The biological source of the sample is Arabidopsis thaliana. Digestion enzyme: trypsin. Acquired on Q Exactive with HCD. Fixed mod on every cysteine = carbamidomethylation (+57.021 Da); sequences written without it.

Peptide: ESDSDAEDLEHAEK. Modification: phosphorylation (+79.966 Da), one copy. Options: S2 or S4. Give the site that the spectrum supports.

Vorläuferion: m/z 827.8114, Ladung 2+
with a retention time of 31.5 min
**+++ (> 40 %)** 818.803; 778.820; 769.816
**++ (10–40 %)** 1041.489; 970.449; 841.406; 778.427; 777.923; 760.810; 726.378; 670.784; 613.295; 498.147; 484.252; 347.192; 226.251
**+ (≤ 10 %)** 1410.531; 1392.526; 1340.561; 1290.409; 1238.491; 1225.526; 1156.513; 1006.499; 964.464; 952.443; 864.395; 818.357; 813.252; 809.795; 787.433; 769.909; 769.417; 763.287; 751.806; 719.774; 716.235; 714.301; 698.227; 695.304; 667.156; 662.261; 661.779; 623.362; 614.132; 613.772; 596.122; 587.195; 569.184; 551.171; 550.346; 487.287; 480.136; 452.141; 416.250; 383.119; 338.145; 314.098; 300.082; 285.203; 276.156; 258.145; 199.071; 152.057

The peptide is ESDS(ph)DAEDLEHAEK, with the modification on S4. The observation of y11++ at 662.261 and y12++ at 719.774 is consistent with S4 and inconsistent with S2.

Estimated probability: 0.99
Assignments: y2 at 276.156 | y3 at 347.192 | y4 at 484.252 | y5 at 613.295 | y6 at 726.378 | y7 at 841.406 | y8 at 970.449 | y9 at 1041.489 | y10 at 1156.513 | y11++ at 662.261 | y12++ at 719.774 | y13++ at 763.287 | b5 at 614.132 | y2-H2O at 258.145 | y8-H2O at 952.443 | y11-H3PO4 at 1225.526 | y12-H3PO4 at 1340.561 | y12-H3PO4++ at 670.784 | y13-H3PO4++ at 714.301 | b2-H2O at 199.071 | b3-H2O at 314.098 | b5-H2O at 596.122 | b6-H3PO4 at 587.195 | b6-H2O at 667.156 | b7-H3PO4 at 716.235 | b11-H2O at 1290.409 | b13-H3PO4 at 1410.531 | parent-H3PO4++ at 778.820 | parent-H2O++ at 818.803 | EHA internal at 338.145